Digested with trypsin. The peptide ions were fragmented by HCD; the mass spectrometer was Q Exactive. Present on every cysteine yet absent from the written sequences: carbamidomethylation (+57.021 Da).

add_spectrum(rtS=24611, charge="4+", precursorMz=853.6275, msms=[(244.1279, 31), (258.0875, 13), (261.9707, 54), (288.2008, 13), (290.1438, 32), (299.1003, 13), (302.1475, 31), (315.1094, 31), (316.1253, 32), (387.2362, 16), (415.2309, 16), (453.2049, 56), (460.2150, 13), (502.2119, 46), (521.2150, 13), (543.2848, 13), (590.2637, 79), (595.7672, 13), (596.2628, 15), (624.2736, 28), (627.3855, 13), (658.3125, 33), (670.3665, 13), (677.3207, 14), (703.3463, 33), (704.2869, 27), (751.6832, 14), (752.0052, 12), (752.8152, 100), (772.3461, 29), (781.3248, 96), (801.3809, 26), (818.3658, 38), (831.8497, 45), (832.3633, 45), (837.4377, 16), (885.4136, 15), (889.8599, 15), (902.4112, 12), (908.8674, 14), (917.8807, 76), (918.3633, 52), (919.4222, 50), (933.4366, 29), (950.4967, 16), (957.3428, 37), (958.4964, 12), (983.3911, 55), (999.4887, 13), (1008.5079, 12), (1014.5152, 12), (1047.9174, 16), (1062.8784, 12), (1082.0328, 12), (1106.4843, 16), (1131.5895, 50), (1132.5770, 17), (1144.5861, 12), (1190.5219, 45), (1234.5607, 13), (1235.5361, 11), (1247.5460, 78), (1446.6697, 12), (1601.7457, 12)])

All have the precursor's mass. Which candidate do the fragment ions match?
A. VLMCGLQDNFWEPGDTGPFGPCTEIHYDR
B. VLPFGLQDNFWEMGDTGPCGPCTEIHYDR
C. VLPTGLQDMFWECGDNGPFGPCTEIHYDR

The peptide is VLPFGLQDNFWEMGDTGPCGPCTEIHYDR (B). Matching the b and y ions to the spectrum gives 10 for A, 20 for B and 10 for C.

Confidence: high, 99%
Peak assignments: 258.0875 (internal-PC), 290.1438 (y2), 302.1475 (internal-PFG), 315.1094 (internal-GPC), 316.1253 (internal-WE), 415.2309 (internal-LPFG), 453.2049 (y3), 502.2119 (y12³⁺), 521.2150 (y13³⁺), 590.2637 (y4), 595.7672 (y9²⁺), 624.2736 (y10²⁺), 627.3855 (b6), 658.3125 (internal-PFGLQD), 703.3463 (y5), 704.2869 (y11²⁺), 752.8152 (y12²⁺), 781.3248 (y13²⁺), 831.8497 (y14²⁺), 908.8674 (y16-H2O²⁺), 917.8807 (y16²⁺), 933.4366 (y7), 983.3911 (y17²⁺), 1047.9174 (y18²⁺), 1131.5895 (b10), 1190.5219 (y9), 1247.5460 (y10)